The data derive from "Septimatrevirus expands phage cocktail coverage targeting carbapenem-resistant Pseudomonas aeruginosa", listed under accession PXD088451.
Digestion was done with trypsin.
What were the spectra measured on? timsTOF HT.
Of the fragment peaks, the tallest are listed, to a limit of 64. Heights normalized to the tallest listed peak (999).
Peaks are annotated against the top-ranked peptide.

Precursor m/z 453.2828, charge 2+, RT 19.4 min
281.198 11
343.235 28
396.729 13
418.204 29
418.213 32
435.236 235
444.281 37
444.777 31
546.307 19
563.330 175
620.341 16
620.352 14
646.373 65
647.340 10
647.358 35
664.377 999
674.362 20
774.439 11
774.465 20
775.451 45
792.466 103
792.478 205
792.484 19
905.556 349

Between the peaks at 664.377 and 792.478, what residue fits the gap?
Taking the difference yields 128.101, in agreement with lysine (K), residue mass 128.095.

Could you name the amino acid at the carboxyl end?
The residue is arginine (R).

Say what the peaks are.
664.377 is y5, 905.556 is prec, 435.236 is y3, 792.478 is y6, 563.330 is y4, 646.373 is y5-H2O, 775.451 is y6-NH3, 444.281 is prec-H2O 2+, 647.358 is y5-NH3, 418.213 is y3-NH3, 343.235 is b3, 774.465 is y6-H2O, 546.307 is y4-NH3

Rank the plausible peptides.
LKTKPYR, probability 99%

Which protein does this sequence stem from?
Tail fiber protein (A0A6M4B9N9, Pseudomonas phage), residues 132 to 138.

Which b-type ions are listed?
b3.

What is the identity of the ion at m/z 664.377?
m/z 664.377: y5, the last 5 residues (TKPYR), charge 1+.